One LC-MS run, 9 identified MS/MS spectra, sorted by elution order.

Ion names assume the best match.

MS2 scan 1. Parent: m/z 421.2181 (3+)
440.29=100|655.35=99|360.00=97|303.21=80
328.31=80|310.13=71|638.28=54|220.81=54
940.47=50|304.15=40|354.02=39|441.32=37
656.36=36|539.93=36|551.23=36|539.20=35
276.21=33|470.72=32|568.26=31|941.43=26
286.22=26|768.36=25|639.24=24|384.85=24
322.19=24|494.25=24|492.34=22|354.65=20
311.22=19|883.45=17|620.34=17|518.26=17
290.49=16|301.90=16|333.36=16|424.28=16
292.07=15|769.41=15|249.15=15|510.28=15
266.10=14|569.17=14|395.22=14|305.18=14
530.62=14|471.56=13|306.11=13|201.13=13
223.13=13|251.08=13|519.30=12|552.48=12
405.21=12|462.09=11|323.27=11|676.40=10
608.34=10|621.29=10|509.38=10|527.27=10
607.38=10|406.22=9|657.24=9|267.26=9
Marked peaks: y3 440.29, y5 655.35, y9^3 360.00, y2 303.21, y5^2 328.31, y3^2 220.81, y8 940.47, y3 M+1 441.32, y5 M+1 656.36, y9^2 539.20, y8^2 470.72, y4 568.26, y8 M+1 941.43, y6 768.36, y6^2 384.85, b3 322.19, b5 494.25, y7 883.45, y6 M+1 769.41, y4 M+1 569.17, b7-H2O 676.40, b6 607.38
Top candidate: ALHGDISQHQR
Probability: 99%
Monoisotopic mass: 1260.6323 Da
Mass error: +0.1 ppm
Bond coverage: 8 of 10
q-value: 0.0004
Cleavage: one end was not made by the enzyme

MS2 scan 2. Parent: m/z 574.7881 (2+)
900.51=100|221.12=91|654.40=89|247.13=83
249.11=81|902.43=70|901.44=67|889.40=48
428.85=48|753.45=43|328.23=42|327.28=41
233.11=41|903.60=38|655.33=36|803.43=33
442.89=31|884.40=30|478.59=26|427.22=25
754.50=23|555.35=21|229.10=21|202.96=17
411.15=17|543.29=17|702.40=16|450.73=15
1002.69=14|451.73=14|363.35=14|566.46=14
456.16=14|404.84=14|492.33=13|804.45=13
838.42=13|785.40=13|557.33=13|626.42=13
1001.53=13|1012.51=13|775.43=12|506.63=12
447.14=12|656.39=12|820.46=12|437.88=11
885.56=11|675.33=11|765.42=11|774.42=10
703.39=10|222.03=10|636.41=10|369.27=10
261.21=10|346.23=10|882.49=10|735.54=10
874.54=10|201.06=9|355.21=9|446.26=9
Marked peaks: y8 900.51, a2 221.12, y2 247.13, b2 249.11, b8 902.43, y8 M+1 901.44, b3-H2O or y3-H2O 328.23, b8 M+1 903.60, y7 803.43, b8-H2O 884.40, y2-H2O 229.10, y6 702.40, y8^2 450.73, y7 M+1 804.45, b7-H2O or y7-H2O 785.40, b5-H2O 557.33, y9 or b9 1001.53, a7 775.43, b4 447.14, b8-H2O M+1 885.56, y3 or b3 346.23, y8-H2O 882.49
Top candidate: M(ox)TPTKPMVVE
Probability: 99%
Monoisotopic mass: 1147.5617 Da
Mass error: -0.1 ppm
Bond coverage: 4 of 9
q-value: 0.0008
Cleavage: one end was not made by the enzyme

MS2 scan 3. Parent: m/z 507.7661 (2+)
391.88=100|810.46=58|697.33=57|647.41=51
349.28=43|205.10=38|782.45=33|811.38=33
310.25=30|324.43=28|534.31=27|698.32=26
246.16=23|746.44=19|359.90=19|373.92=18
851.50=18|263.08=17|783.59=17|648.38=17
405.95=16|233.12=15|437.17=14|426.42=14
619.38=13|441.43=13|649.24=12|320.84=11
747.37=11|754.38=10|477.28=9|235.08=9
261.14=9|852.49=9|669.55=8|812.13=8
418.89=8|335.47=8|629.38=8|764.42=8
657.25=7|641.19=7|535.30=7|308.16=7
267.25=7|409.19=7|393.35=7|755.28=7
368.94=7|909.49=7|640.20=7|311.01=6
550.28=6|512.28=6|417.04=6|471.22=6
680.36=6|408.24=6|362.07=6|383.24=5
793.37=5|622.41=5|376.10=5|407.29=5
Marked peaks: b7 810.46, b6 697.33, b6^2 349.28, y2 205.10, b7 M+1 811.38, b6 M+1 698.32, y8 851.50, b7^2 405.95, a2 233.12, y8^2 426.42, y7 754.38, b2 261.14, y8 M+1 852.49, b8 909.49, b5 640.20, y5 512.28, b5-H2O 622.41
Top candidate: YPIEHGIVS
Probability: 99%
Monoisotopic mass: 1013.5182 Da
Mass error: -0.5 ppm
Bond coverage: 7 of 8
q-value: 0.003
Cleavage: one end was not made by the enzyme

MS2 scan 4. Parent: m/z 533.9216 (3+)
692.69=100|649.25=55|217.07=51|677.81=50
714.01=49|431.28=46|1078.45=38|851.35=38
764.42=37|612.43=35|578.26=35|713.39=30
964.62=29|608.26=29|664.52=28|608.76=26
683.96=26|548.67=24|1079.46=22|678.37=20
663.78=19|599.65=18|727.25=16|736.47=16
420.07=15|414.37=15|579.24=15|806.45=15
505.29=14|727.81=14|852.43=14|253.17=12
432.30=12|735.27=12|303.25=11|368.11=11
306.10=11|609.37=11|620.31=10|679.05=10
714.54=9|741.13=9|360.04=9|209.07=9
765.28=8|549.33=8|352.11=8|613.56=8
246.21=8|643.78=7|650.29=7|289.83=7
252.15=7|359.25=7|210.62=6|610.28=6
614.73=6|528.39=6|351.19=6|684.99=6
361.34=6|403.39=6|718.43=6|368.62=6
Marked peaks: y12^2 692.69, y5 or b12^2 649.25, b2 217.07, y3 431.28, y9 1078.45, y7 851.35, y6 764.42, y4 578.26, b13^2 713.39, y8 964.62, y10^2 608.76, y9 M+1 1079.46, y4 M+1 579.24, y7 M+1 852.43, y3 M+1 432.30, y2 303.25, y6 M+1 765.28, y11^2 643.78, y4^2 289.83
Top candidate: TDPAHNLSDAFQQR
Probability: 99%
Monoisotopic mass: 1598.7437 Da
Mass error: -0.5 ppm
Bond coverage: 11 of 13
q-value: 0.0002
Cleavage: one end was not made by the enzyme

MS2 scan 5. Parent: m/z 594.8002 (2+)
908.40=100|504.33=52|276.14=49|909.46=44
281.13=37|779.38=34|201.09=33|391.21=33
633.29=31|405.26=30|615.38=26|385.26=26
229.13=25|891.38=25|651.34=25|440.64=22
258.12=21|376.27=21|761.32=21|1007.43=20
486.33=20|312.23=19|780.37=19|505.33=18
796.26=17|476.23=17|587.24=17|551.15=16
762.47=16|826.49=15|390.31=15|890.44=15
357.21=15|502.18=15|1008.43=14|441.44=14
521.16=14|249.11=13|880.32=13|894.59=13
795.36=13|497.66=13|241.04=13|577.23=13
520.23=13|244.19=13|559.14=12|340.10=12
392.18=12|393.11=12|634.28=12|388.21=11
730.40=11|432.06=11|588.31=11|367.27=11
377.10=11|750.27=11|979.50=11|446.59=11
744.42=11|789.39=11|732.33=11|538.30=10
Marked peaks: b7 908.40, b4 504.33, b2 276.14, b7 M+1 909.46, y2 281.13, b6 779.38, b3 391.21, b5-H2O 633.29, b7-NH3 891.38, b5 651.34, b2-H2O 258.12, b6-H2O 761.32, b8 1007.43, b4-H2O 486.33, b4 M+1 505.33, b7-H2O 890.44, b8 M+1 1008.43, y4-NH3 or y8^2 521.16, y4-H2O 520.23, y4 538.30
Top candidate: FKDIFQEVY
Probability: 99%
Monoisotopic mass: 1187.5863 Da
Mass error: -0.4 ppm
Bond coverage: 7 of 8
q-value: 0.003
Cleavage: one end was not made by the enzyme

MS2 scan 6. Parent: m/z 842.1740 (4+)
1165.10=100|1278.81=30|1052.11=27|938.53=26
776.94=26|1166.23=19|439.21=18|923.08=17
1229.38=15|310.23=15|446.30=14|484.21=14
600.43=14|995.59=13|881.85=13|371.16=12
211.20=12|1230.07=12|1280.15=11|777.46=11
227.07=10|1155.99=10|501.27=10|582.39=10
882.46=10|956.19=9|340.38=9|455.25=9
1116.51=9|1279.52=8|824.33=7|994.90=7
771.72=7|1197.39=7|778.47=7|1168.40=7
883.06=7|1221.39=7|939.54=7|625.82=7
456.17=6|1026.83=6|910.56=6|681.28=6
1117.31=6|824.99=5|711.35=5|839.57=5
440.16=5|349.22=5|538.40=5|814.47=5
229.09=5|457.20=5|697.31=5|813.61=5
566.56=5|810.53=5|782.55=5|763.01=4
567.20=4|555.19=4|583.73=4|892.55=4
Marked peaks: y22^2 1278.81, y16^2 938.53, y20^3 776.94, y24^3 923.08, y21^2 1229.38, y4 446.30, b5-NH3 484.21, b6 600.43, y15^2 or b24^3 881.85, b4-NH3 371.16, b2-NH3 227.07, b5 501.27, b6-H2O or y15-H2O^3 582.39, y25^3 956.19, b9^2 455.25, y19^2 1116.51, b7 697.31, b8 810.53, b9-NH3 892.55
Top candidate: QDSGLVPIVEPEILLDGEHDIDRTYDVAEK
Probability: 90%
Monoisotopic mass: 3364.6674 Da
Mass error: -0.2 ppm
Bond coverage: 9 of 29
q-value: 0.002
Cleavage: one end was not made by the enzyme

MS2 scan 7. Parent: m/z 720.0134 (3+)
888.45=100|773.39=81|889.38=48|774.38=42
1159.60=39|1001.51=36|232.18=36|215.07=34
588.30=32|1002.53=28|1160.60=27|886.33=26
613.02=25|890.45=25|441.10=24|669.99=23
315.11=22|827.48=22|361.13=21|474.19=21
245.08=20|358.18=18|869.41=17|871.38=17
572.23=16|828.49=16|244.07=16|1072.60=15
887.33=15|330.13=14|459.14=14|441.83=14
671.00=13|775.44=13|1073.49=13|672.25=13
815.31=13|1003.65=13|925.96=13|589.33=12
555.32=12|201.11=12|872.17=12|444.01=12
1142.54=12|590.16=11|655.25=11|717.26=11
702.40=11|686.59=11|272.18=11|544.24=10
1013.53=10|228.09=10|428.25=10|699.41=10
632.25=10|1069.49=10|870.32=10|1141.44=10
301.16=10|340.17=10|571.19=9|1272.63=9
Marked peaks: y8 888.45, y7 773.39, y8 M+1 889.38, y7 M+1 774.38, y11 1159.60, y9 1001.51, y2 232.18, b2 215.07, y5 588.30, y9 M+1 1002.53, y11 M+1 1160.60, b8 886.33, y3 361.13, y4 474.19, y8-NH3 871.38, b5 572.23, y10 1072.60, b8 M+1 887.33, b3 330.13, b4 459.14, b7 815.31, y5 M+1 589.33, y11-NH3 1142.54, a5 or b10^2 544.24, y12 1272.63
Top candidate: DVDELNEAISALDGQNLEGR
Probability: 99%
Monoisotopic mass: 2157.0186 Da
Mass error: -0.1 ppm
Bond coverage: 15 of 19
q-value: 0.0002
Cleavage: one end was not made by the enzyme

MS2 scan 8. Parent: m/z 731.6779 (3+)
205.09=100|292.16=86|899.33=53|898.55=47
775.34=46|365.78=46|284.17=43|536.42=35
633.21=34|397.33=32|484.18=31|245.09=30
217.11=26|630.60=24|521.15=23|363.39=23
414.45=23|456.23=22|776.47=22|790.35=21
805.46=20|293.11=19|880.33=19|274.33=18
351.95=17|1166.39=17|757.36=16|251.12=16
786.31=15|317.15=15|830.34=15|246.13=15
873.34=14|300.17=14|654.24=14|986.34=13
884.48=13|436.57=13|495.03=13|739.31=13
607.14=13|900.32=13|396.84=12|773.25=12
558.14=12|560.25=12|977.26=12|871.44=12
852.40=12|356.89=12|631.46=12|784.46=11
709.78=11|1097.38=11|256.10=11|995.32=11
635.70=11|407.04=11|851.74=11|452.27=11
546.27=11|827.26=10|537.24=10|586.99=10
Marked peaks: y1 205.09, y2 292.16, b8 898.55, y7 775.34, b6^2 365.78, b4 536.42, b5 633.21, b7^2 414.45, y7 M+1 776.47, y7-H2O 757.36, a2 251.12, b5^2 317.15, b12^2 709.78, b18^2 or b9 995.32, b3 407.04, b15^2 851.74, b7 827.26, b4 M+1 537.24
Top candidate: DYKEPPPAPFFEPGELSSW
Probability: 99%
Monoisotopic mass: 2192.0102 Da
Mass error: +0.7 ppm
Bond coverage: 10 of 18
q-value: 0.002
Cleavage: one end was not made by the enzyme

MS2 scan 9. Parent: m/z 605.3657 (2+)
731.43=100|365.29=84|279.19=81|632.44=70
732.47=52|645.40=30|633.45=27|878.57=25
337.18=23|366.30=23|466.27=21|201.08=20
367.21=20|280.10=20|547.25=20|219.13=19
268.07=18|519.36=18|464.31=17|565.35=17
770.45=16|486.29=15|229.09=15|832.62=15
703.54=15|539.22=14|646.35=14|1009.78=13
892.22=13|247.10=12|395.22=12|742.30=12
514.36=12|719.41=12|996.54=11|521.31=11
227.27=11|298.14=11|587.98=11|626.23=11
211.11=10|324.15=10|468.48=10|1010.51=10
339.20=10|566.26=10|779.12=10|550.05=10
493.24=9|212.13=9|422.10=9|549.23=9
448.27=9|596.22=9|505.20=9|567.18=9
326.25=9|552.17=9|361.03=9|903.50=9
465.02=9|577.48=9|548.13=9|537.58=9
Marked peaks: y2 279.19, y6 645.40, b5 466.27, b2 201.08, b6-H2O 547.25, b6 565.35, y6 M+1 646.35, b4 395.22, b8 719.41, b3 298.14, b5-H2O 448.27, b6-H2O M+1 548.13
Top candidate: TVPPAVPGIVFL
Probability: 99%
Monoisotopic mass: 1208.7169 Da
Mass error: -0.0 ppm
Bond coverage: 7 of 11
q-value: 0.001
Protein's organism: Arabidopsis thaliana
Cleavage: one end was not made by the enzyme

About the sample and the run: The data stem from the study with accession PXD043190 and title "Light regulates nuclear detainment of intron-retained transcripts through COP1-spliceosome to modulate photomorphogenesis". Sample from Arabidopsis thaliana. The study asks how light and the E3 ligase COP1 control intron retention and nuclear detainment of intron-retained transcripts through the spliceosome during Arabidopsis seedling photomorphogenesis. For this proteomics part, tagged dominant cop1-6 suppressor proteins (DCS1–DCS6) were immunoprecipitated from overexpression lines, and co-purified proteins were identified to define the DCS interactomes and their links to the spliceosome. The sample: genotype: DCS6 overexpression (YFP tag); treatment: immunoprecipitation bait DCS6 (YFP tag). For digestion, trypsin was used. Peptides were fragmented with HCD and the spectra were recorded on Orbitrap Fusion. Fragment tolerance: 0.5 m/z.